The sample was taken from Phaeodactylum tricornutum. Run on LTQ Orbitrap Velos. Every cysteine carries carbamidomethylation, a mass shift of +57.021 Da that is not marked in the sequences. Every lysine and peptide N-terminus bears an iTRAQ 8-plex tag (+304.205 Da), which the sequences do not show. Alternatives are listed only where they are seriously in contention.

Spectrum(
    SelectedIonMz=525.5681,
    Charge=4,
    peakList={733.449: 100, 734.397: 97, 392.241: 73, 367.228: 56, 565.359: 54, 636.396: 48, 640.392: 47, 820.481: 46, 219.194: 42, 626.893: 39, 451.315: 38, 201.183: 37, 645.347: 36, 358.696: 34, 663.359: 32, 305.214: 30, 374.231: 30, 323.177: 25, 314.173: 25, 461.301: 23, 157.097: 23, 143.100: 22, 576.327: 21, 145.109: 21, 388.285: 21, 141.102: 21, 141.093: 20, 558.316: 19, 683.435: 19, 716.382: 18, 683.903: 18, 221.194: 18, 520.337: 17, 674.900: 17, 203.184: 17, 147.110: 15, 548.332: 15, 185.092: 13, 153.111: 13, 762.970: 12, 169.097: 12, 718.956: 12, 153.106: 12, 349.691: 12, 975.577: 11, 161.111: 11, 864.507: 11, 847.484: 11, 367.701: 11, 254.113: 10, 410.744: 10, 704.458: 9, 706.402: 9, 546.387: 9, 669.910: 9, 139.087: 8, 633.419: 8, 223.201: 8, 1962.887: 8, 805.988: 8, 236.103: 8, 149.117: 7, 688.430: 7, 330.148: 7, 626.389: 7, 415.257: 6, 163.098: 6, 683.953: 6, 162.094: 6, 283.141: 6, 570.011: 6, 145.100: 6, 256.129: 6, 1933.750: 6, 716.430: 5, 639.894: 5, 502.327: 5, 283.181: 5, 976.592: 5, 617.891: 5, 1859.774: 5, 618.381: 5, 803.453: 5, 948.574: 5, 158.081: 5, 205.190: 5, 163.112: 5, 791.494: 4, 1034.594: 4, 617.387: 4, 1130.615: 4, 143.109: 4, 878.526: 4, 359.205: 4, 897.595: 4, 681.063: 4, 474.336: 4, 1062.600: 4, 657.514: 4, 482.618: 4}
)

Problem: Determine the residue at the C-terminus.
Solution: Lysine, symbol K.

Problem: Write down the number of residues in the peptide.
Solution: It contains 12 residues.

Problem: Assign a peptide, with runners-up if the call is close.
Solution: SPSSALKSPANK, probability 0.99

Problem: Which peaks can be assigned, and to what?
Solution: 141.102 -> internal-PA-CO; 157.097 -> internal-PS-CO; 169.097 -> internal-PA; 185.092 -> internal-PS; 256.129 -> internal-SPA; 283.141 -> internal-PAN; 283.181 -> y2(2+); 305.214 -> tag ion; 367.228 -> y4(2+); 392.241 -> b1; 410.744 -> y5(2+); 451.315 -> y1; 461.301 -> a2; 502.327 -> internal-KS-H2O; 520.337 -> internal-KS; 546.387 -> internal-LK; 548.332 -> a3; 558.316 -> b3-H2O; 565.359 -> y2; 570.011 -> y11(3+); 576.327 -> b3; 617.387 -> internal-KSP; 617.891 -> y6-H2O(2+); 618.381 -> y6-NH3(2+); 626.893 -> y6(2+); 633.419 -> internal-LKS; 636.396 -> y3; 640.392 -> b7(2+); 645.347 -> b4-H2O; 663.359 -> b4; 674.900 -> b8-H2O(2+); 683.435 -> y7(2+); 683.903 -> b8(2+); 688.430 -> internal-KSPA; 704.458 -> internal-SALK; 706.402 -> a5; 716.382 -> b5-H2O; 718.956 -> y8(2+); 733.449 -> y4; 734.397 -> b5; 803.453 -> y5-NH3; 805.988 -> y10(2+); 820.481 -> y5; 847.484 -> b6